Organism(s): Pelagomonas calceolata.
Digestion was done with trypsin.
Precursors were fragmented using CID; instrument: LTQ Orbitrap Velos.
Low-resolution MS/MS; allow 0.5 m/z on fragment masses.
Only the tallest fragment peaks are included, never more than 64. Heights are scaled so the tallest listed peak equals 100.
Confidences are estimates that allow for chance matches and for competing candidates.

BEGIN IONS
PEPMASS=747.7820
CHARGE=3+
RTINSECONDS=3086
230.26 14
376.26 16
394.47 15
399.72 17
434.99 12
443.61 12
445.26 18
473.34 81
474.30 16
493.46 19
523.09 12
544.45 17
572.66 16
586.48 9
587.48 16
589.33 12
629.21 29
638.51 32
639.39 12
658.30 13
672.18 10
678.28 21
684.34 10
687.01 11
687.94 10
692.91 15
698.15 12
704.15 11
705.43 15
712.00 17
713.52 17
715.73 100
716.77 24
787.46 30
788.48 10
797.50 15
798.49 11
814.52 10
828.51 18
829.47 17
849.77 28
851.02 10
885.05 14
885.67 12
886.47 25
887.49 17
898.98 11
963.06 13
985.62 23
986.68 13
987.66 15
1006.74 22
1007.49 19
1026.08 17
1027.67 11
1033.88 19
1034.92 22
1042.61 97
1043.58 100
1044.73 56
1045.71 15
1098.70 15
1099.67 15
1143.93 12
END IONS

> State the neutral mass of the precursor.
First m/z − 1.00728, then × 3: 2240.324 Da.

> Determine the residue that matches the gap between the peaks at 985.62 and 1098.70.
The gap amounts to 113.08; the matching residue is leucine or isoleucine (L/I) at residue mass 113.08.

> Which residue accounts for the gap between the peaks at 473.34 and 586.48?
For a gap of 113.14, the match is leucine or isoleucine (L/I), with residue mass 113.08.

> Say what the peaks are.
376.26 [y1 +K(+229.16)], 473.34 [y2 +P], 586.48 [y3 +I], 987.66 [y7], 523.09 [y8++ +G], 572.66 [y9++ +V], 629.21 [y10++ +L], 849.77 [y14++], 963.06 [y16++ +QV], 445.26 [b2 +(+229.16)-SQ], 544.45 [b3 +V], 787.46 [b5 +NE], 886.47 [b6 +V], 985.62 [b7 +V], 1098.70 [b8 +L], 828.51 [b14++], 885.05 [b15++ +I], 1027.67 [y8-NH3], 474.30 [y2 13C], 788.48 [b5 13C], 887.49 [b6 13C], 986.68 [b7 13C]

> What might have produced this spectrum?
(+229.16)-SQVNEVVLVGGSTRIPK(+229.16)
Estimated confidence: 99%

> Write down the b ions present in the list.
b2, b3, b5, b6, b7, b8, b14 and b15.